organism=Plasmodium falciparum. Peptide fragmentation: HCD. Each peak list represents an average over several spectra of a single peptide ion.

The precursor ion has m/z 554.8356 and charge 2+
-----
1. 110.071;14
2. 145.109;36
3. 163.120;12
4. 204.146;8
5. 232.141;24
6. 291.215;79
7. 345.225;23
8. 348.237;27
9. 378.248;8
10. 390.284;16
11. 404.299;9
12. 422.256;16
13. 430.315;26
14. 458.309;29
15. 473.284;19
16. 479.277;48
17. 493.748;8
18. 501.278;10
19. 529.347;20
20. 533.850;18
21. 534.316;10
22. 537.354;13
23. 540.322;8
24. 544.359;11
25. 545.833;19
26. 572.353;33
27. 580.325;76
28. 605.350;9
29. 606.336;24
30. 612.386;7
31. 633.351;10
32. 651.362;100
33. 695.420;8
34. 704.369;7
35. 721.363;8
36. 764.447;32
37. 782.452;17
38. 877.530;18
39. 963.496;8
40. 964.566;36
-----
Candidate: (itraq4)-SLIATGMK(itraq4)
P(correct): 99%
Could also be: n/a
Modified residues: an iTRAQ 4-plex tag on the N-terminus and an iTRAQ 4-plex tag on K8
Molecular formula: C43[13C]6H89N11[15N]2O13S
Intensity explained: 63%
Backbone bonds with an ion: 7 of 7
Stretches of unproven order: none
Annotated peaks:
ion	m/z
cleaved tag	145.109
a1	204.146
b1	232.141
y1	291.215
b2	345.225
y2	422.256
a3	430.315
b3	458.309
y3	479.277
b4	529.347
prec-H2O++	545.833
y4	580.325
b5-H2O	612.386
y5-H2O	633.351
y5	651.362
y6	764.447
y7	877.530